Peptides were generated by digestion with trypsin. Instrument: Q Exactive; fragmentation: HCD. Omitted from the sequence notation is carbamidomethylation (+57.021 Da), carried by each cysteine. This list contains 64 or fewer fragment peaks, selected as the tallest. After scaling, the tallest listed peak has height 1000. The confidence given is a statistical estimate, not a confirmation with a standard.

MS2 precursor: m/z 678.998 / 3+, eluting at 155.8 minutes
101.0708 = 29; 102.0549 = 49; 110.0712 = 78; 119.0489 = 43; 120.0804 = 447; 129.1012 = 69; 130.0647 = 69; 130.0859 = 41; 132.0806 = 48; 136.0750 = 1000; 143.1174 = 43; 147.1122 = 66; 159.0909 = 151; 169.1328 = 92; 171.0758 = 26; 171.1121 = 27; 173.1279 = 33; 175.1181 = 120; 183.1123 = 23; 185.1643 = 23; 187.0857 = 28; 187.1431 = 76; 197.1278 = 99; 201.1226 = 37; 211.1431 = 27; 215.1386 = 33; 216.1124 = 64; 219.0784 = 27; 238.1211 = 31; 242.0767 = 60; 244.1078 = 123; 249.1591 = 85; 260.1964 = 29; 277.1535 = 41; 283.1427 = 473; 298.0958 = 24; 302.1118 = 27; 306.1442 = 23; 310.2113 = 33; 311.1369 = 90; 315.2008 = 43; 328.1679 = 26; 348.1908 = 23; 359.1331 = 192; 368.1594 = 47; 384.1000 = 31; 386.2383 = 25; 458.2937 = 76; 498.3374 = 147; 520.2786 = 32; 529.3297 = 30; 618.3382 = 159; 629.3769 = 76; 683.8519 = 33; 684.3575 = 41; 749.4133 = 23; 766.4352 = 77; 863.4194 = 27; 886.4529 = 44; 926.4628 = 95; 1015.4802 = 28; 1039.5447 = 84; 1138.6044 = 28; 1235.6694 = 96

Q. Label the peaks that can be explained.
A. 136.08: Imm-Y, 283.14: a2, 120.08: Imm-F, 359.13: internal GWD, 618.34: y10++, 159.09: Imm-W, 498.34: y4, 244.11: internal GW, 175.12: y1, 197.13: internal PV, 1235.67: y10, 926.46: y7, 169.13: internal PV-CO, 311.14: b2, 1039.54: y8, 110.07: Imm-H, 766.44: y6, 629.38: y5, 216.11: internal GW-CO, 368.16: b3, 684.36: y11++ iso1, 683.85: y11++, 310.21: internal PVL, 520.28: y8++, 302.11: internal WD, 211.14: internal PL, 328.17: internal MPV, 298.10: internal CH, 749.41: y6-NH3

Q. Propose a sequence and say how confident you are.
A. YFGWDMPVLCHMPLLR [99%]

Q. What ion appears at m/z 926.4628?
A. The peak at m/z 926.4628 is assigned to y7, which represents the last 7 residues (CHMPLLR), charge 1+.